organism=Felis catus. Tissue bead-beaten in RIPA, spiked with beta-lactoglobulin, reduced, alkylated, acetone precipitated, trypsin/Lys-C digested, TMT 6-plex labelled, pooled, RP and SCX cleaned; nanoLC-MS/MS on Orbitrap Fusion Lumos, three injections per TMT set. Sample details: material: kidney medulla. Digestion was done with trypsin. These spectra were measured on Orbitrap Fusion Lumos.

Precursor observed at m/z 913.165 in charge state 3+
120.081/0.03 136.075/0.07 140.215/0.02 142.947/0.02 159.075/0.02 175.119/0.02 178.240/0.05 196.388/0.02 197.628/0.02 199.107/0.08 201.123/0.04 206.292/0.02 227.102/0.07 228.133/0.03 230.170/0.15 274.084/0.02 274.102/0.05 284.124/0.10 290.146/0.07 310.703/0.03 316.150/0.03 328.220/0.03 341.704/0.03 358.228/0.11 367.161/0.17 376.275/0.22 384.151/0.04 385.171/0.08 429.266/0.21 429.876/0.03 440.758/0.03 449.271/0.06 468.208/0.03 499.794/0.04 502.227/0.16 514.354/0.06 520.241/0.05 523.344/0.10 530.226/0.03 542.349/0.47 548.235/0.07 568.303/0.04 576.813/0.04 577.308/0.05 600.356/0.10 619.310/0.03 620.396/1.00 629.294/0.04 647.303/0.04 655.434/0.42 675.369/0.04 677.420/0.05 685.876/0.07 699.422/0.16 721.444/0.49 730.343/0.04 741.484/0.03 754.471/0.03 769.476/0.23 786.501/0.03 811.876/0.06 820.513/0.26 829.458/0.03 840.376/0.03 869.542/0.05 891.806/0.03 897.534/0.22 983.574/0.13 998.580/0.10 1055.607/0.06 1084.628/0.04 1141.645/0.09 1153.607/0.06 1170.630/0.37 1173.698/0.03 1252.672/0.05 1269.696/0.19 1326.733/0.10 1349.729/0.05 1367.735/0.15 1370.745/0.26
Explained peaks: y1 +K[+229.1629] at 376.275, y2 +F at 523.344, y3 +P at 620.396, y3^2+ at 310.703, y4 +T at 721.444, y5 +V at 820.513, y6 +Y at 983.574, y7 +T at 1084.628, y8 +G at 1141.645, y10 +PE at 1367.735, b1 +[+229.1629]-Q at 358.228, b2 +A at 429.266, b3 +L at 542.349, b4 +L at 655.434, b5 +N at 769.476, b6 +Q at 897.534, b7 +T at 998.580, b8 +G at 1055.607, b9 +D at 1170.630, b10 +V at 1269.696, b11 +T at 1370.745, y10-H2O at 1349.729, y10-H2O^2+ at 675.369, b9-NH3 at 1153.607, b10-NH3 at 1252.672, a3 at 514.354, a5 at 741.484, a6 at 869.542, int. TG at 159.075, int. TP at 199.107, int. VT at 201.123, int. PE at 227.102, int. LN at 228.133, int. TGD at 274.102, int. PEG at 284.124, int. DVT at 316.150, int. TPEG at 385.171, int. PEGTY at 548.235, int. PEGTYV at 647.303, imm. F at 120.081, imm. Y at 136.075, tag ion at 230.170
Interpretation: [+229.1629]-QALLNQTGDVTPEGTYVTPFK[+229.1629] (confidence 0.99)
Molecular formula: C118[13C]8H199N27[15N]2O38
Monoisotopic mass: 2736.4740 Da
Share of listed intensity explained: 77%
Cleavages seen: 19 of 20
Stretches of unproven order: P12-E13